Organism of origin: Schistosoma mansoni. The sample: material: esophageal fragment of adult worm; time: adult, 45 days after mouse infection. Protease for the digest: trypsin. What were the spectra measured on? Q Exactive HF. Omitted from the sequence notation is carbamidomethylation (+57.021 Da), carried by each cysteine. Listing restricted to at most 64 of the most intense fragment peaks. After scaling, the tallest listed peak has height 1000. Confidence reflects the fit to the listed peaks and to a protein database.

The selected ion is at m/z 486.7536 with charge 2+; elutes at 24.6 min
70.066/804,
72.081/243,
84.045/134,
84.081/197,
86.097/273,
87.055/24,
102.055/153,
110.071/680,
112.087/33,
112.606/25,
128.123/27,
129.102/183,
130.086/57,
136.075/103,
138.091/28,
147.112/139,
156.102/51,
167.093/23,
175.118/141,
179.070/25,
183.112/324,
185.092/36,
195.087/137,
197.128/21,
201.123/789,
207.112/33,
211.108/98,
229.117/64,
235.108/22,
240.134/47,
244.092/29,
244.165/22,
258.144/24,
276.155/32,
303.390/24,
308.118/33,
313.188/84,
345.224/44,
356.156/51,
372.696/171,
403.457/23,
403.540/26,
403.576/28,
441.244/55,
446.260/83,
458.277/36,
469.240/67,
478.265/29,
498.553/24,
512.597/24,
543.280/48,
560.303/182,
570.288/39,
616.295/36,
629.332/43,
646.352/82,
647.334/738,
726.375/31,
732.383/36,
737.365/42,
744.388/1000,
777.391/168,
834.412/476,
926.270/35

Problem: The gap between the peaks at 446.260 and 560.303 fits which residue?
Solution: It works out to 114.043, which fits asparagine (N) (residue mass 114.043).

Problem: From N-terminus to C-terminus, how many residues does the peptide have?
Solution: A total of 9 residues.

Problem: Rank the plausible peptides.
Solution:
#1 EVPSNGLEK (confidence 0.99)

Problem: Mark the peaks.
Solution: y7 (744.388), imm. P (70.066), a2 (201.123), y6 (647.334), imm. L/I (86.097), imm. V (72.081), imm. K-NH3 (84.081), y1-H2O (129.102), y5 (560.303), y7++ (372.696), a1 (102.055), y1 (147.112), imm. E-H2O (84.045), b2-H2O (211.108), y4 (446.260), internal PSNGL (469.240), b2 (229.117), y1-NH3 (130.086), internal PSNG (356.156), y5-NH3 (543.280), internal PS (185.092), y2 (276.155), y7-H2O (726.375), imm. N (87.055), y2-H2O (258.144), internal VP (197.128)

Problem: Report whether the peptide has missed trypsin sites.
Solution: No missed cleavages.

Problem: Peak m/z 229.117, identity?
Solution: mz=229.117; ion=b2; description=the first 2 residues (EV), charge 1+